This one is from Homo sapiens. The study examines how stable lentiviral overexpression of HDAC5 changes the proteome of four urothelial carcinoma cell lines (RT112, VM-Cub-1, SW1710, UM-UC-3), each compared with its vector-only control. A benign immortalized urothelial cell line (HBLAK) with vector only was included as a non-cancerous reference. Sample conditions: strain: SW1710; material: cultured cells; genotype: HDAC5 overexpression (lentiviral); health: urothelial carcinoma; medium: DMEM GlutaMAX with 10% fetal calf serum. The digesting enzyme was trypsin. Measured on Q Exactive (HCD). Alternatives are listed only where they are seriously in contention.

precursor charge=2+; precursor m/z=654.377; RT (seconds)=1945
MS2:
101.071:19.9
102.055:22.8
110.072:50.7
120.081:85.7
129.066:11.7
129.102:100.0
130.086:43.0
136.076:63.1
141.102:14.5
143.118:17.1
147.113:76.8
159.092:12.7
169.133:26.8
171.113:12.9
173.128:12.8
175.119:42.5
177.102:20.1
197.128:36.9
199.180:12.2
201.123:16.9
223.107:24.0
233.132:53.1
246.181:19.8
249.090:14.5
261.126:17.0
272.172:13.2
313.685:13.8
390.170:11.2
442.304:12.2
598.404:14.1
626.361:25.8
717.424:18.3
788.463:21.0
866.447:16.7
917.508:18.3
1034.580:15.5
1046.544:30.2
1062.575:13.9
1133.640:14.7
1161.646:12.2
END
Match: [Gln->pyro-Glu]-QLSGNNIRPVVK, 0.90
Modifications: cyclisation to pyroglutamate on the N-terminus; Elemental formula: C57H98N18O17; Monoisotopic mass: 1306.7357 Da; Share of listed intensity explained: 37%; Bonds covered: 4 of 11; Source protein: Myoferlin (MYOF, Q9NZM1); Position in protein: 210-221; Species: Homo sapiens; Precursor neutral mass: 1306.739 Da; Stretches of unproven order: Q1-I7, P9-V10
Peak labels: 147.113 y1; 246.181 y2; 442.304 y4; 598.404 y5; 866.447 b8; 1062.575 b10; 1161.646 b11; 129.102 y1-H2O; 130.086 y1-NH3; 197.128 a2; 1034.580 a10; 1133.640 a11; 101.071 imm(Q)